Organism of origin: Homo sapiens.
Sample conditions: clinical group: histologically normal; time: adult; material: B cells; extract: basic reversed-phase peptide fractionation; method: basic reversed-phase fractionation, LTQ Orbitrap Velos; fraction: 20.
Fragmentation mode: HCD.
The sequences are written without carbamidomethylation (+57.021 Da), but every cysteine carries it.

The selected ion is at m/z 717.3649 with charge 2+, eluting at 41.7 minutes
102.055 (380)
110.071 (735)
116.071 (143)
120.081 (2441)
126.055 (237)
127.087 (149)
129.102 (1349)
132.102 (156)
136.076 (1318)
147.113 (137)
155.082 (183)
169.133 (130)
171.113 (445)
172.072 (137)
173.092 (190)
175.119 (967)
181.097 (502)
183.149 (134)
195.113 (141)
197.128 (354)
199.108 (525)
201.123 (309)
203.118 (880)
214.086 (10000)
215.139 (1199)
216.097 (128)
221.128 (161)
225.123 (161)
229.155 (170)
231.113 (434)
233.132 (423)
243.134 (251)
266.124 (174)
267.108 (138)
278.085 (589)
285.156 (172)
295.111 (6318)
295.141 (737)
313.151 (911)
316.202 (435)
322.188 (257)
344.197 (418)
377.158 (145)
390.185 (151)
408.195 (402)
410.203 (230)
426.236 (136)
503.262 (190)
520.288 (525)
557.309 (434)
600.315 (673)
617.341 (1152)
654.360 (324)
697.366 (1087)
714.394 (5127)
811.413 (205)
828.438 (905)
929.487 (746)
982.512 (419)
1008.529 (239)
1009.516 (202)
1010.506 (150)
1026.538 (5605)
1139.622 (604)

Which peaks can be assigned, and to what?
mz,ion
120.081,immonium F
171.113,PT-CO internal
175.119,y1
181.097,PT-H2O internal
195.113,PP internal
199.108,PT internal
216.097,TN internal
231.113,b2-CH4SO
295.111,b2
295.141,PTN-H2O internal
313.151,PTN internal
322.188,y2
344.197,b3-CH4SO
390.185,b3-H2O
408.195,b3
410.203,PTNP internal
426.236,IPTN internal
503.262,y4-NH3
520.288,y4
600.315,y5-NH3
617.341,y5
697.366,y6-NH3
714.394,y6
811.413,y7-NH3
828.438,y7
929.487,y8
1008.529,y9-H2O
1009.516,y9-NH3
1026.538,y9
1139.622,y10

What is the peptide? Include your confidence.
FM(ox)IPTNPPPTFR (confidence 0.99)

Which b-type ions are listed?
b2 and b3.

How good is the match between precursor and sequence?
The calculated m/z comes out at 717.3659, for an error of -1.4 ppm.

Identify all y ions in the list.
y1, y2, y4, y5, y6, y7, y8, y9 and y10.